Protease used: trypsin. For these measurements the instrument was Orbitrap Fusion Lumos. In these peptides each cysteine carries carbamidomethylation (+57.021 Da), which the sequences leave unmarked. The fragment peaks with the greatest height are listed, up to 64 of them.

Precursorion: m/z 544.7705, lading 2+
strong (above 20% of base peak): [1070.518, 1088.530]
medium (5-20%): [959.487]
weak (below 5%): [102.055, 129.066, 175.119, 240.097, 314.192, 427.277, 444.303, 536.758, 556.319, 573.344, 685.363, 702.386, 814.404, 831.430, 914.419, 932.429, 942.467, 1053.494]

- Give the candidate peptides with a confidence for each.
  #1 EQEEELRR [almost certain]

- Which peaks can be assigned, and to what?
  y1 175.119, y3 444.303, y4 573.344, y5 702.386, y6 831.430, y7 959.487, b7 914.419, y2-NH3 314.192, y3-NH3 427.277, y4-NH3 556.319, y5-NH3 685.363, y6-NH3 814.404, y7-NH3 942.467, b2-H2O 240.097, a1 102.055, precursor 1088.530

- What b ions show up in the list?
  b7.

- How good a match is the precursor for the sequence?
  We calculate m/z 544.7702, so the error is +0.6 ppm.